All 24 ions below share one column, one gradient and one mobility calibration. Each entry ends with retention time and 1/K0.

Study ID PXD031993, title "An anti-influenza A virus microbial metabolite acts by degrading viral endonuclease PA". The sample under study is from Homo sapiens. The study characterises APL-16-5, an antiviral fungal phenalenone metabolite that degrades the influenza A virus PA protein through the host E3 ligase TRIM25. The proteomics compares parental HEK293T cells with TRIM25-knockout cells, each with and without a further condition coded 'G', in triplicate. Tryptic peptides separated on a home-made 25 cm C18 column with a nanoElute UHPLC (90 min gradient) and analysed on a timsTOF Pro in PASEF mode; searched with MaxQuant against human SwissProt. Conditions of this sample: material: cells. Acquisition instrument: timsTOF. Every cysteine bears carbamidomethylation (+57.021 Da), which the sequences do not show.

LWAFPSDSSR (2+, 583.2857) RT 49.6 min; 1/K0 = 0.896
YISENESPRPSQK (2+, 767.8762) RT 8.2 min; 1/K0 = 1.029
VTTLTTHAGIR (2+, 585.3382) RT 15.2 min; 1/K0 = 0.945
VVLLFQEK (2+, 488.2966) RT 50.0 min; 1/K0 = 0.839
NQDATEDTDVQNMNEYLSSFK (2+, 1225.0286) RT 62.7 min; 1/K0 = 1.275
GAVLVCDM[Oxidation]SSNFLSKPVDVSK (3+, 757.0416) RT 48.4 min; 1/K0 = 0.971
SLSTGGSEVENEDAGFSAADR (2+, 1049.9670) RT 31.6 min; 1/K0 = 1.165
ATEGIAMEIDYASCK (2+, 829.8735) RT 46.9 min; 1/K0 = 1.089
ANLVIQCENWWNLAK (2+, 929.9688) RT 74.8 min; 1/K0 = 1.130
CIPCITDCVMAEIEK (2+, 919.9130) RT 71.2 min; 1/K0 = 1.116
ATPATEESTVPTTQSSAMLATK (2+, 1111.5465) RT 35.3 min; 1/K0 = 1.250
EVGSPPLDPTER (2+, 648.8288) RT 27.2 min; 1/K0 = 0.938
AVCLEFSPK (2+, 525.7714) RT 39.3 min; 1/K0 = 0.891
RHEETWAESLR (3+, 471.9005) RT 18.6 min; 1/K0 = 0.790
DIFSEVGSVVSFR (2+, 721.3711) RT 83.4 min; 1/K0 = 1.004
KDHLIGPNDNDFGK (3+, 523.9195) RT 18.7 min; 1/K0 = 0.840
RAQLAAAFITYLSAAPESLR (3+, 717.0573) RT 80.7 min; 1/K0 = 1.020
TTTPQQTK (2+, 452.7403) RT 6.1 min; 1/K0 = 0.789
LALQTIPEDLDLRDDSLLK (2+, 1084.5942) RT 74.5 min; 1/K0 = 1.308
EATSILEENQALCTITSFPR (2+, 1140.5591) RT 75.2 min; 1/K0 = 1.241
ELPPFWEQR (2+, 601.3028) RT 55.6 min; 1/K0 = 0.885
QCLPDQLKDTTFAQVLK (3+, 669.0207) RT 59.0 min; 1/K0 = 0.962
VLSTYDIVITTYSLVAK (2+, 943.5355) RT 87.2 min; 1/K0 = 1.179
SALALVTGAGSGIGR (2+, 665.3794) RT 50.4 min; 1/K0 = 0.965